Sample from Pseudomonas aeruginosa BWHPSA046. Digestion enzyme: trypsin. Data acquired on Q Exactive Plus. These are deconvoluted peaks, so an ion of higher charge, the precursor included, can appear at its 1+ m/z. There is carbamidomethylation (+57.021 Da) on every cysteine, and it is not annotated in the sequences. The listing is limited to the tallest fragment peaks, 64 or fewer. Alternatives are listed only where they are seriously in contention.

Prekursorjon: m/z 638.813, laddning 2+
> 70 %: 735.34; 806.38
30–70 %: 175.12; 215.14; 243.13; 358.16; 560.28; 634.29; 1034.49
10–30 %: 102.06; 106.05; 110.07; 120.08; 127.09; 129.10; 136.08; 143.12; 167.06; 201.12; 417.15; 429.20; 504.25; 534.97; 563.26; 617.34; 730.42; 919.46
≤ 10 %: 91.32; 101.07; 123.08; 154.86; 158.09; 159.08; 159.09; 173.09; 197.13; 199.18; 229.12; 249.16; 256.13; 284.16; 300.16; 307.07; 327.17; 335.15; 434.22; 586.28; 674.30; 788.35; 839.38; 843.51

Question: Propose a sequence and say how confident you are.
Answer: LEDLATAEVCR (99%)

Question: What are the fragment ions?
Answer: 102.06 (E immonium) | 158.09 (y1-NH3+) | 173.09 (AT internal) | 175.12 (y1+) | 201.12 (DL-CO internal) | 215.14 (a2+) | 229.12 (DL internal) | 243.13 (b2+) | 300.16 (DLA internal) | 335.15 (y2+) | 358.16 (b3+) | 429.20 (EDLA internal) | 434.22 (y3+) | 563.26 (y4+) | 634.29 (y5+) | 735.34 (y6+) | 806.38 (y7+) | 919.46 (y8+) | 1034.49 (y9+)

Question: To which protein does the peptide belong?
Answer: Uncharacterized protein (F7O97_13825, A0A643J007), residues 158 to 168; number of other genes with the same peptide: 9.

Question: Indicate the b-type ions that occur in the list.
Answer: b2 and b3.

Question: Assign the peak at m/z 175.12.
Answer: The peak at m/z 175.12 is the ion y1+, which here means the last residue (R), charge 1+.

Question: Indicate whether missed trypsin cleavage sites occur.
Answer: There are none.